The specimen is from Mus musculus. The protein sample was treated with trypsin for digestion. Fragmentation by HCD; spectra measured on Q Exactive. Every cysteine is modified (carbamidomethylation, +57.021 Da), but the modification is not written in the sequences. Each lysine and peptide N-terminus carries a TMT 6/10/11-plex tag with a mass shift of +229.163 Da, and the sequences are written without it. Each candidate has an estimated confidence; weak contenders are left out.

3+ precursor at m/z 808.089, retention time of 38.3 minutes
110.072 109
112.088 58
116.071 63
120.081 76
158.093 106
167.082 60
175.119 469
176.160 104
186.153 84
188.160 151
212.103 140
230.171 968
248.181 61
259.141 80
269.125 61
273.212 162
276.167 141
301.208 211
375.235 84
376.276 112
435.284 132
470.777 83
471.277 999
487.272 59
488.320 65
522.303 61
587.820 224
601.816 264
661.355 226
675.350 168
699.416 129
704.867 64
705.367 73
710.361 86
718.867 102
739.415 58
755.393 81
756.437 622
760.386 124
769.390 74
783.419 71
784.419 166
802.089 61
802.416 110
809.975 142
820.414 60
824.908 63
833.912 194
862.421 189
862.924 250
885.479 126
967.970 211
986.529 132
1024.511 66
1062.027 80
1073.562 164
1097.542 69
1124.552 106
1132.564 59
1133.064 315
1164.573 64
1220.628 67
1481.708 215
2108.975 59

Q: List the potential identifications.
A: AADKD[-18.0106]TCFSTEGPNLVTR
Confidence in the match: 0.85
Alternative assignments: none close

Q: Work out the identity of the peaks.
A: 112.088 imm R-NH3 | 120.081 imm F | 158.093 y1-NH3 | 175.119 y1 | 212.103 internal-PN | 230.171 tag ion | 259.141 y2-NH3 | 269.125 internal-GPN | 273.212 a1 | 276.167 y2 | 301.208 b1 | 375.235 y3 | 471.277 b5²⁺ | 487.272 b3 | 488.320 y4 | 601.816 b7²⁺ | 675.350 b8²⁺ | 699.416 y6 | 718.867 b9²⁺ | 739.415 y7-NH3 | 756.437 y7 | 760.386 b10-H2O²⁺ | 769.390 b10²⁺ | 802.089 prec-H2O³⁺ | 802.416 prec-NH3³⁺ | 824.908 b11-H2O²⁺ | 833.912 b11²⁺ | 862.421 b12²⁺ | 862.924 b12²⁺ 13C | 885.479 y8 | 967.970 b14²⁺ | 986.529 y9 | 1024.511 b15²⁺ | 1073.562 y10 | 1220.628 y11 | 1481.708 y13

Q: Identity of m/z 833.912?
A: The peak at m/z 833.912 is assigned to b11²⁺, which represents the first 11 residues (AADKDTCFSTE), charge 2+.

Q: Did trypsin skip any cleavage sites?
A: Yes; the enzyme missed 1, after K4.

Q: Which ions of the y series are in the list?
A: y1, y2, y3, y4, y6, y7, y8, y9, y10, y11 and y13.

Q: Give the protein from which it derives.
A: Albumin (Alb, P07724), residues 585 to 602.